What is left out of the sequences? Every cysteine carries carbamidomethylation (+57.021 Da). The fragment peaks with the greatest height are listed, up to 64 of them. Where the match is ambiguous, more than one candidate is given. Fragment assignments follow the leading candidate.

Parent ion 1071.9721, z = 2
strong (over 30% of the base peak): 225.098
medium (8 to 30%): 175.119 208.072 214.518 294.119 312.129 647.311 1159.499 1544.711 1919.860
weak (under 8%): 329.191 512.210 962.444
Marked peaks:
225.10  b(2)
647.31  y(6)
1159.50  y(10)
312.13  b(3)
175.12  y(1)
294.12  b(3)-H2O
512.21  b(5)
Putative peptide: SHSEASGQSLSYFDQASGER
Estimated confidence: 90%
Mods: none | Calculated monoisotopic mass: 2141.9250 Da | Precursor mass error: +2.2 ppm | Share of listed intensity explained: 75% | Bonds covered: 6 of 19

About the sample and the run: Taxonomy: Microbacterium sp. LEw-1055. The sample: strain: Viu22. Protein cleavage by trypsin. Measured on Q Exactive HF.